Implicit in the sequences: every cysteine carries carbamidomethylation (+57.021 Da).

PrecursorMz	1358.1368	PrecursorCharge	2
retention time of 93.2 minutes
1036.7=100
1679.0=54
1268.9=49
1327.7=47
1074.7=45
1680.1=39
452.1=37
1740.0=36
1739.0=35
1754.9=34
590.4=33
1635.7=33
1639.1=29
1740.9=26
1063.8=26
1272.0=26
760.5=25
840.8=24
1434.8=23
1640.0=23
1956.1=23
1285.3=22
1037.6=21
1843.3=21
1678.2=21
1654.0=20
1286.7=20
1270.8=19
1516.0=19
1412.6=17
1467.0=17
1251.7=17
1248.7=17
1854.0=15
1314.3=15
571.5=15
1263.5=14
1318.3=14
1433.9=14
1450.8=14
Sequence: STLSVTCLVTGFYPDYIAVEWQK with a calcium ion in place of two protons (+37.947 Da) (unlocalised), probability 40%
Precursor neutral mass: 2714.259 Da
Ions assigned:
1036.7=100 "y(8)+"
1679.0=54 "none"
1268.9=49 "none"
1327.7=47 "none"
1074.7=45 "none"
1680.1=39 "none"
452.1=37 "none"
1740.0=36 "none"
1739.0=35 "none"
1754.9=34 "y(14)+"
590.4=33 "y(4)+"
1635.7=33 "none"
1639.1=29 "none"
1740.9=26 "none"
1063.8=26 "none"
1272.0=26 "none"
760.5=25 "y(6)+"
840.8=24 "none"
1434.8=23 "none"
1640.0=23 "none"
1956.1=23 "b(17)+"
1285.3=22 "none"
1037.6=21 "y(8)+ M+1"
1843.3=21 "none"
1678.2=21 "none"
1654.0=20 "y(13)+"
1286.7=20 "y(10)+"
1270.8=19 "none"
1516.0=19 "none"
1412.6=17 "none"
1467.0=17 "none"
1251.7=17 "none"
1248.7=17 "b(12)-H2O+"
1854.0=15 "y(15)+"
1314.3=15 "none"
571.5=15 "b(6)-H2O+"
1263.5=14 "none"
1318.3=14 "none"
1433.9=14 "none"
1450.8=14 "none"

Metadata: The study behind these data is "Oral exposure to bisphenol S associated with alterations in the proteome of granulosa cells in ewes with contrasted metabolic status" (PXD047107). Organism(s): Ovis aries. Sample details: strain: Ile-de-France; material: granulosa cells from preovulatory follicles; fraction: gel band 2. Protease: trypsin. Measured on LTQ Orbitrap Velos. Fragment m/z values are accurate only to about 0.5.